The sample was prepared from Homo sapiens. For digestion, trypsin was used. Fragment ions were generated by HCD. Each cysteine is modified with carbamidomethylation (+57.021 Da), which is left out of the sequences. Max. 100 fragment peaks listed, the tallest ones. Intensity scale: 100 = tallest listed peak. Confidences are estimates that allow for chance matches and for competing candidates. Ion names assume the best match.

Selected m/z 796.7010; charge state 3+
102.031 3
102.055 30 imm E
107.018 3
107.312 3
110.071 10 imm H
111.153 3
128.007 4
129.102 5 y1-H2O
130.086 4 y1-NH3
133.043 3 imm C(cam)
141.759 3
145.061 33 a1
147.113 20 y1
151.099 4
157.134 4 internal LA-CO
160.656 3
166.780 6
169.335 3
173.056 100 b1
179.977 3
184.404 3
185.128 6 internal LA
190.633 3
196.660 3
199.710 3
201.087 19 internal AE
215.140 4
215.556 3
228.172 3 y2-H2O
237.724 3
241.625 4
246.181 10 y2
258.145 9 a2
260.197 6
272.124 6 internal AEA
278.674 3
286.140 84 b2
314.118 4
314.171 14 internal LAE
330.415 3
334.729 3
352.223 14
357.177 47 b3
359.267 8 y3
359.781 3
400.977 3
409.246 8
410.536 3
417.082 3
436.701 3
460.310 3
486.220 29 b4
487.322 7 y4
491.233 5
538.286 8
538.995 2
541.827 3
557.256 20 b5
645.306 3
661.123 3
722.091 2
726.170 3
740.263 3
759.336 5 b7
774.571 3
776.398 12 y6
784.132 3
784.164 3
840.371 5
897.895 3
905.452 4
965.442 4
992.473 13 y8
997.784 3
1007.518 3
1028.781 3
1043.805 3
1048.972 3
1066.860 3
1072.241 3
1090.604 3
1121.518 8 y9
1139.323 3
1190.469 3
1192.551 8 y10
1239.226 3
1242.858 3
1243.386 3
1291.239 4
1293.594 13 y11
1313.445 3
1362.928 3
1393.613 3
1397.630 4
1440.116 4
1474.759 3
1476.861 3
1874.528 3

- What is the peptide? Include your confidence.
  - (+43.01)-ELAEAMAAQHTAESECEQLVK (prob. 99%)

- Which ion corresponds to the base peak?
  m/z 173.056: b1, the first residue (E), charge 1+.

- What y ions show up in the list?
  y1, y2, y3, y4, y6, y8, y9, y10 and y11.